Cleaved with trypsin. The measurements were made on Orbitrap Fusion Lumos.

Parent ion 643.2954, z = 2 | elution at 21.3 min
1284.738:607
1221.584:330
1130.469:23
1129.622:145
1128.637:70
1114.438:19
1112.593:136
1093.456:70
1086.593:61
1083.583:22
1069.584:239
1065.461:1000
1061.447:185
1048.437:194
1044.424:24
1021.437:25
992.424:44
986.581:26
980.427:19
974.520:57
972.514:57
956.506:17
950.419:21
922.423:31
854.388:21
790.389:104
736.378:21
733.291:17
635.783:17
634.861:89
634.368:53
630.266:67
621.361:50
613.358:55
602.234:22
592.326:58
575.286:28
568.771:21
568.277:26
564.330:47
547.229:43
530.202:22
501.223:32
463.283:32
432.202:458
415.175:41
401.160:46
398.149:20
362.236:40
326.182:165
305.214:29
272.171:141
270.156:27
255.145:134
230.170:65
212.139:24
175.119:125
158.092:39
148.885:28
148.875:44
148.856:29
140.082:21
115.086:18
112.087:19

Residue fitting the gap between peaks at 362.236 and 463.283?
The distance between the peaks is 101.047, which fits the residue mass of threonine (T), 101.048.

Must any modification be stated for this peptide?
Yes, the following: a TMTpro tag on the N-terminus, oxidation on M4 and carbamidomethylation on C6.

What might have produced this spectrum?
(+304.21)-GTEM(+15.99)DC(+57.02)PR
ID confidence: very strong, 99%
Lower-ranked matches: none in contention

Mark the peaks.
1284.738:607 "?"
1221.584:330 "?"
1130.469:23 "?"
1129.622:145 "?"
1128.637:70 "?"
1114.438:19 "?"
1112.593:136 "?"
1093.456:70 "b7-H2O"
1086.593:61 "?"
1083.583:22 "?"
1069.584:239 "?"
1065.461:1000 "?"
1061.447:185 "?"
1048.437:194 "?"
1044.424:24 "?"
1021.437:25 "?"
992.424:44 "?"
986.581:26 "?"
980.427:19 "?"
974.520:57 "?"
972.514:57 "?"
956.506:17 "?"
950.419:21 "b6-CH4SO"
922.423:31 "?"
854.388:21 "b5"
790.389:104 "b5-CH4SO"
736.378:21 "?"
733.291:17 "?"
635.783:17 "?"
634.861:89 "?"
634.368:53 "?"
630.266:67 "y5-CH4SO"
621.361:50 "?"
613.358:55 "?"
602.234:22 "?"
592.326:58 "b3"
575.286:28 "?"
568.771:21 "?"
568.277:26 "?"
564.330:47 "a3"
547.229:43 "y4"
530.202:22 "y4-NH3"
501.223:32 "?"
463.283:32 "b2"
432.202:458 "y3"
415.175:41 "y3-NH3"
401.160:46 "?"
398.149:20 "?"
362.236:40 "b1"
326.182:165 "?"
305.214:29 "cleaved tag"
272.171:141 "y2"
270.156:27 "?"
255.145:134 "y2-NH3"
230.170:65 "?"
212.139:24 "?"
175.119:125 "y1"
158.092:39 "y1-NH3"
148.885:28 "?"
148.875:44 "?"
148.856:29 "?"
140.082:21 "?"
115.086:18 "?"
112.087:19 "imm. R-NH3"

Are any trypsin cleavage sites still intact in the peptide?
It has none.

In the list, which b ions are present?
b1, b2, b3 and b5.

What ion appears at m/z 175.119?
m/z 175.119 is labelled y1, which refers to the last residue (R), charge 1+.